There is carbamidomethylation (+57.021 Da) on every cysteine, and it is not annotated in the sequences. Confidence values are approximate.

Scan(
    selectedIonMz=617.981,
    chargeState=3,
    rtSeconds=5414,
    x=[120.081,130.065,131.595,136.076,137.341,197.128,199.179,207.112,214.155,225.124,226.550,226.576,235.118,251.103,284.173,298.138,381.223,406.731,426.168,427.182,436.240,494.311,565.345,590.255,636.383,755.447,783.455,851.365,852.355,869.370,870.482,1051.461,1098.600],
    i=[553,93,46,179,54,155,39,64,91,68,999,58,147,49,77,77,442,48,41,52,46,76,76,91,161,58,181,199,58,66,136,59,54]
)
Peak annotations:
mz,ion
284.173,y2 +HK
381.223,y3 +P
494.311,y4 +L
565.345,y5 +A
636.383,y6 +A
783.455,y7 +F
870.482,y8 +S
1098.600,y10 +DL
869.370,b7
225.124,b2-NH3
427.182,b4-NH3
590.255,b5-NH3
851.365,b7-H2O
852.355,b7-NH3
1051.461,b9-H2O
214.155,a2
235.118,PH internal
426.168,DYF internal
120.081,F immonium
136.076,Y immonium
Top hit: QLSDYFDLSFAALPHK (prob. 99%)
Modifications: none; Theoretical neutral mass: 1850.9203 Da; Share of listed intensity explained: 61%; Backbone bonds with an ion: 9 of 15; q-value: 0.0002

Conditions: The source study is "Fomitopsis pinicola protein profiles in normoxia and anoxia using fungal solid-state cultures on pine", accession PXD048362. The sample analysed here came from Fomitopsis pinicola. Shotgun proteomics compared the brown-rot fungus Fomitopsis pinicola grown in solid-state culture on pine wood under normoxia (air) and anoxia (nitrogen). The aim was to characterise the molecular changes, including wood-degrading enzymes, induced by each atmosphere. Protein cleavage by trypsin. The instrument in this experiment was Orbitrap Exploris 480.